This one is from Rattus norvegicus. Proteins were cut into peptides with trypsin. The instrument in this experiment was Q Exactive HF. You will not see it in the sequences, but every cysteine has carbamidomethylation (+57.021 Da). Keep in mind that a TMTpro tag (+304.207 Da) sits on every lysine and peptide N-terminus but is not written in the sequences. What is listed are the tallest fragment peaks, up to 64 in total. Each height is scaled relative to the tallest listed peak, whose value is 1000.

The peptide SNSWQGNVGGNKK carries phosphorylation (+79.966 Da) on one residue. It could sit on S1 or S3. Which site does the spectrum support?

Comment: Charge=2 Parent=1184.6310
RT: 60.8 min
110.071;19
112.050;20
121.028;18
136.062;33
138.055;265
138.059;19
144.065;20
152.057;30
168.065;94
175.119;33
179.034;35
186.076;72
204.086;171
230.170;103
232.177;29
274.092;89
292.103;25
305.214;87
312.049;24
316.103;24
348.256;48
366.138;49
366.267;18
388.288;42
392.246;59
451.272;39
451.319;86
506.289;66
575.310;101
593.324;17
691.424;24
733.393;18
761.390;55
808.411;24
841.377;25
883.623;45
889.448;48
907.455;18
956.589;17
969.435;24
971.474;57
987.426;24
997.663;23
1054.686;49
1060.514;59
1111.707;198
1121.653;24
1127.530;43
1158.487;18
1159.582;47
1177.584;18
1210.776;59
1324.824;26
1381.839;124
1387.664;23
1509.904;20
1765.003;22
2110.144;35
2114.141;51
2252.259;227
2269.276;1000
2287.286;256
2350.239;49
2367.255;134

The modification resides on S3; written in full, SNS[+79.9663]WQGNVGGNKK. The ion evidence from b1 at 392.246 and b2 at 506.289 matches a modified S3 and not a modification on S1.

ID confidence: high
Explained peaks:
305.214  tag ion
392.246  b1
451.319  y1
506.289  b2
575.310  b3-98
691.424  y8^2
761.390  b4-98
883.623  y2
889.448  b5-98
987.426  b5
997.663  y3
1054.686  y4
1060.514  b7-98
1111.707  y5
1158.487  b7
1159.582  b8-98
1210.776  y6
1324.824  y7
1381.839  y8
1387.664  b11-98
1509.904  y9
1765.003  y11-98